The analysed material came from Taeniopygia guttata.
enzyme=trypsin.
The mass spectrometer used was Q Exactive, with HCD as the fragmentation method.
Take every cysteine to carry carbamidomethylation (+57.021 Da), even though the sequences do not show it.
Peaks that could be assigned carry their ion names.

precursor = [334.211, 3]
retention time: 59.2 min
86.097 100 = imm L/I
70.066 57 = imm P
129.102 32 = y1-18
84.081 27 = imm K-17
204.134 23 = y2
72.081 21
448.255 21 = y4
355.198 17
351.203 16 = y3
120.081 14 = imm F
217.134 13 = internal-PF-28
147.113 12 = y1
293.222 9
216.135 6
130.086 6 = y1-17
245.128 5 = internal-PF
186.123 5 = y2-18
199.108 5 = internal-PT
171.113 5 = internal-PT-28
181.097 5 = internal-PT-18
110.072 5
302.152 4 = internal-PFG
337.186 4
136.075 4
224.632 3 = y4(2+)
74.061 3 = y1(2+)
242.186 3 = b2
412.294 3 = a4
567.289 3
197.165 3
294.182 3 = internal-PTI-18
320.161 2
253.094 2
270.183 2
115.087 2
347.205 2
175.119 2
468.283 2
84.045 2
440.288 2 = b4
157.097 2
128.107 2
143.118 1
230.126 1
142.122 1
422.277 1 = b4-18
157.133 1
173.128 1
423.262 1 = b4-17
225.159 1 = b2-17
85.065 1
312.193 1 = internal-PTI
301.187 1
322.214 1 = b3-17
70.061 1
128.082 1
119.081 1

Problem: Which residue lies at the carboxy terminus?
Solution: Residue: lysine (K).

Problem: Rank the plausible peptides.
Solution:
1) IKPTIPFGK (99%)